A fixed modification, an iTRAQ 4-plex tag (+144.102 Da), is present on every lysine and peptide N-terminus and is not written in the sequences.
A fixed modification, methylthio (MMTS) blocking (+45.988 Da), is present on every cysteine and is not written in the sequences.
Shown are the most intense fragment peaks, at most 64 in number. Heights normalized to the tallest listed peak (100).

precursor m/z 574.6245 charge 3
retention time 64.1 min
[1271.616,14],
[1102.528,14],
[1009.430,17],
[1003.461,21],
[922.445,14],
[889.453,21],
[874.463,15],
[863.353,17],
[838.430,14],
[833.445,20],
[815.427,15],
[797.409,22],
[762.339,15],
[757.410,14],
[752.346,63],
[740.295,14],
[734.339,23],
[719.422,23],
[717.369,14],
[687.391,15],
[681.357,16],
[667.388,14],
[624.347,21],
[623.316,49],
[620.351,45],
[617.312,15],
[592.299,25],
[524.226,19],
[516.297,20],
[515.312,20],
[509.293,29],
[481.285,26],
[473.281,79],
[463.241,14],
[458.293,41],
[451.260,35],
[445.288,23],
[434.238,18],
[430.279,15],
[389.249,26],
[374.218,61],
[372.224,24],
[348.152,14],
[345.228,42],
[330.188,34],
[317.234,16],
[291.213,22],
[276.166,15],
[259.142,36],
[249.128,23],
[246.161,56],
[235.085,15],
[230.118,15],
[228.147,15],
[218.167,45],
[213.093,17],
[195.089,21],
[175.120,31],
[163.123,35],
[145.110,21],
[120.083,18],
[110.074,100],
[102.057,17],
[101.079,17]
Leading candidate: TQVFVNHEGDLYR
Estimated confidence: 99%
Calculated mass: 1720.8655 Da
Precursor error: -8.0 ppm
Matched intensity: 36%
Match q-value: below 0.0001
Measured neutral mass: 1720.852 Da
Order not shown by the fragments: N6-H7, G9-D10, L11-Y12
Assigned peaks: immonium F 120.083, tag ion 145.110, y1 175.120, b1 246.161, b2 374.218, y3-NH3 434.238, a3 445.288, y3 451.260, b3 473.281, b4 620.351, y5 623.316, b5 719.422, y6-H2O 734.339, y6 752.346, y8 1003.461, y9 1102.528, b10 1271.616

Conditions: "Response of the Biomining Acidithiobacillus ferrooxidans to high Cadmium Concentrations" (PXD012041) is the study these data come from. The sample originates from Acidithiobacillus ferrooxidans ATCC 53993. Proteolytic enzyme: trypsin. Spectra were acquired on TripleTOF 5600.